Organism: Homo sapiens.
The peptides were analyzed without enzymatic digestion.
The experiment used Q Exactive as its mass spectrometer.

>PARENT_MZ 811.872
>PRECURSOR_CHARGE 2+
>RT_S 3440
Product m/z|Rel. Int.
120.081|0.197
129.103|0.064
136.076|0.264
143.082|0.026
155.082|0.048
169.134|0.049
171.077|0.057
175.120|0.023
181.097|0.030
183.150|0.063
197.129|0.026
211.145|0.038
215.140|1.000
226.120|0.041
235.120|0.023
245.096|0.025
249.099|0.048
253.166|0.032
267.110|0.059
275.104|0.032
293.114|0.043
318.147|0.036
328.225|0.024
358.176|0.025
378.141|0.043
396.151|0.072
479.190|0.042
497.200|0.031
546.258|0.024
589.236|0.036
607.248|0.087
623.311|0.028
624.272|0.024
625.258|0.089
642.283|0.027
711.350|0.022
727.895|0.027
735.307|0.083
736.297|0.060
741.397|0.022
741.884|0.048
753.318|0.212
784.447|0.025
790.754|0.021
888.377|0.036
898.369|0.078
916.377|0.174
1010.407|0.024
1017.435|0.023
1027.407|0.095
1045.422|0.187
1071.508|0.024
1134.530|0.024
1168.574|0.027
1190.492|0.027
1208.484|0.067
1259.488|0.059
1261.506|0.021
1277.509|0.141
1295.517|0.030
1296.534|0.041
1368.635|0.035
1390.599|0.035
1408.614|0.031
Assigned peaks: y2 (215.14) | y3 (328.23) | b2 (267.11) | b3 (396.15) | b4 (497.20) | b5 (625.26) | b6 (753.32) | b7 (916.38) | b8 (1045.42) | b9 (1208.48) | b10 (1295.52) | b11 (1408.61) | y2-18 (197.13) | b2-18 (249.10) | b3-18 (378.14) | b4-18 (479.19) | b5-18 (607.25) | b6-18 (735.31) | b6-17 (736.30) | b7-18 (898.37) | b8-18 (1027.41) | b10-18 (1277.51) | b11-18 (1390.60) | a8 (1017.44) | int LP-28 (183.15) | int LP (211.15) | int YE-18 (275.10) | int YE (293.11) | Y immonium (136.08)
Candidates, best first: {"EHETQQYEYSLPV": "confident"}
Formula: C72H103N17O26
Bonds covered: 10 of 12
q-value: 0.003
Source protein: Ameloblastin (AMBN, Q9NP70)
Protein's organism: Homo sapiens
Order taken from the database: E1-H2, P12-V13